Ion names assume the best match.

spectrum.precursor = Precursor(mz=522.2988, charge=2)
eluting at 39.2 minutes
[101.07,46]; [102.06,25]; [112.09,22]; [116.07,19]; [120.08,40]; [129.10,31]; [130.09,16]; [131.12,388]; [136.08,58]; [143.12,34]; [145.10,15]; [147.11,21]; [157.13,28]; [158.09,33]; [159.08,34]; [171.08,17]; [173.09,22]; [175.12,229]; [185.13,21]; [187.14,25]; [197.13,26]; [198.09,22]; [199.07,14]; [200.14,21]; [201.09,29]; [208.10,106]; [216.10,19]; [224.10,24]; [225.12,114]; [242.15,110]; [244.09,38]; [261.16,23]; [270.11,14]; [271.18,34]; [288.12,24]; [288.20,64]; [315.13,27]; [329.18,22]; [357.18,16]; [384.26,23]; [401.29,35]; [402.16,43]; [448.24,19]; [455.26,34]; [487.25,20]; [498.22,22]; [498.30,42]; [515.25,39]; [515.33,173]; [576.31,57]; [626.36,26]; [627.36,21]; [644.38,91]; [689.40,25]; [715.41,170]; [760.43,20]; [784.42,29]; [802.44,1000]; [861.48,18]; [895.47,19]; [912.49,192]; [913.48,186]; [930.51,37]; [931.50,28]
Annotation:
* 101.07 = Q immonium
* 102.06 = E immonium
* 112.09 = R-NH3 immonium
* 158.09 = y1-NH3
* 159.08 = int SA
* 173.09 = int AE-CO
* 175.12 = y1
* 198.09 = int QS-H2O
* 201.09 = int AE
* 216.10 = int QS
* 225.12 = b2-NH3
* 242.15 = b2
* 244.09 = int EN
* 270.11 = int SAE-H2O
* 271.18 = y2-NH3
* 288.12 = int SAE
* 288.20 = y2
* 315.13 = int AEN
* 329.18 = b3
* 357.18 = int ENL
* 384.26 = y3-NH3
* 401.29 = y3
* 402.16 = int SAEN
* 498.30 = y4-NH3
* 515.33 = y4
* 626.36 = y5-H2O
* 644.38 = y5
* 715.41 = y6
* 802.44 = y7
* 912.49 = y8-H2O
* 913.48 = y8-NH3
* 930.51 = y8
First choice: LQSAENLLR
P(correct): 99%
Calculated mass: 1042.5771 Da
Cleavages seen: 8 of 8
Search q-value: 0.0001
Neutral mass: 1042.583 Da
Order taken from the database: none

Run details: Sample details: organism: Treponema sp. T19; material: cell pellet. Enzyme: trypsin. The data come from Q Exactive.